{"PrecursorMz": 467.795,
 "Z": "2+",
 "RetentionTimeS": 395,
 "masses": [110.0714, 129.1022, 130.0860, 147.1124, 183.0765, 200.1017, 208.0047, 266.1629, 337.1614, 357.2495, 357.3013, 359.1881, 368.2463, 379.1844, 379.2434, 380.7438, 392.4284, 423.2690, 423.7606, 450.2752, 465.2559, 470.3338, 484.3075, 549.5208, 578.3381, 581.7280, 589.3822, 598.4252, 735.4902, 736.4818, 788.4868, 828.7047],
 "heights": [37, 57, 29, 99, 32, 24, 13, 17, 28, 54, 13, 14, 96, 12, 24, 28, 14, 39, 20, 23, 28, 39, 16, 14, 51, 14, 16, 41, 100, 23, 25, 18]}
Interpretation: AQHKLPIK [0.99]
PTMs: none | Elemental formula: C43H75N13O10 | Calculated monoisotopic mass: 933.5760 Da | Intensity explained: 76% | Cleavages seen: 5 of 7 | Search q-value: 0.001 | From protein: Large ribosomal subunit protein uL16 (rplP, A0A4P9CAJ2) | Protein positions: 121-128 | Precursor neutral mass: 933.575 Da | Specificity: one end was not made by the enzyme
Matched peaks: Imm-H (110.07); y1-H2O (129.10); y1-NH3 (130.09); y1 (147.11); b2-NH3 (183.08); b2 (200.10); internal HK (266.16); b3 (337.16); y3 (357.25); y6^2 (368.25); internal HKL (379.24); y7-NH3^2 (423.76); b4 (465.26); y4 (470.33); b5 (578.34); y5 (598.43); y6 (735.49); b7 (788.49)

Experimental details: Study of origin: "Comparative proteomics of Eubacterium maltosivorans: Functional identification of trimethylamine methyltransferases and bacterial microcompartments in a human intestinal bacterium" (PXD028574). Biological source: Eubacterium maltosivorans. Sample details: material: cells; medium: basal medium with 2.5 g/L peptone and 2.5 g/L yeast extract; time: late exponential phase. The sample was digested using trypsin. The instrument was Orbitrap Exploris 480, and the fragmentation method was HCD.